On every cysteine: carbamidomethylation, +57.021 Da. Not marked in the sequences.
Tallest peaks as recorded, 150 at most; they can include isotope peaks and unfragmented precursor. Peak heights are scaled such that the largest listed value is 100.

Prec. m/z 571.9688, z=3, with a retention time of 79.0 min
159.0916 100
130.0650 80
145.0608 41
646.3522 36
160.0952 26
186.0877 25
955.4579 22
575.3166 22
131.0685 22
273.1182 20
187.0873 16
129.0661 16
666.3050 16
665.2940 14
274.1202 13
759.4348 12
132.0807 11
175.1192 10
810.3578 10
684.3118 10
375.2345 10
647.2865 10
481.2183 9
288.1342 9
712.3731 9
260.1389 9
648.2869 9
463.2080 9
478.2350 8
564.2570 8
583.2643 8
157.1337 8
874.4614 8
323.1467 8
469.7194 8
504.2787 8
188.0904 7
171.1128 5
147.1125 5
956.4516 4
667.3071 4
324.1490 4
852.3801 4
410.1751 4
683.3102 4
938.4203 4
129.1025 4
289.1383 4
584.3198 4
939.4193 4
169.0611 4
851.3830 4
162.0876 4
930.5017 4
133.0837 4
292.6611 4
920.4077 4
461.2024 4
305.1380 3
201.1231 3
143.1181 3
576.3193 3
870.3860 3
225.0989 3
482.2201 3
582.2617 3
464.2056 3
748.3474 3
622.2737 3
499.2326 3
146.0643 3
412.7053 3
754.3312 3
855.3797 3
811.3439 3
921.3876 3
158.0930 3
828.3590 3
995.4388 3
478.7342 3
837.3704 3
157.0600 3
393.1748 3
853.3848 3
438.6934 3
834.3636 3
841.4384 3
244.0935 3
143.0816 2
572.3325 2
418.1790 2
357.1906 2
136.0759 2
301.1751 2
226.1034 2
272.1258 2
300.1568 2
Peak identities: y1 (175.1192); y3 (375.2345); y4 (504.2787); y5 (575.3166); y6 (646.3522); y7 (759.4348); y8 (874.4614); b5 (584.3198); b5(2+) (292.6611); b6 (712.3731); b8 (955.4579); b8(2+) (478.2350); y1-17 (158.0930); b8-17(2+) (469.7194); a2 (157.1337); internal AAE (272.1258); internal DIA (300.1568); b8(2+)+i (478.7342); y5+i (576.3193)
Candidate: ALRDQQQDIAAEVTR
Probability correct: 0.99
Monoisotopic mass: 1712.8806 Da
Precursor mass error: +2.3 ppm
Matched intensity: 21%
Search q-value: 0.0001
Protein: Prefoldin subunit 2 (pfd-2, Q9N5M2)
Organism: Caenorhabditis elegans
Precursor neutral mass: 1712.885 Da

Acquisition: The origin of the sample is Caenorhabditis elegans. Sample conditions: material: whole animals, neuronal proteins labelled by TurboID; genotype: pkc-1(nj3) loss of function; pan-neuronal TurboID; time: young adult; extract: streptavidin-enriched proteins, total peptides. Enzymatic digestion was performed using trypsin. The spectra come from Q Exactive HF, and fragmentation was by HCD.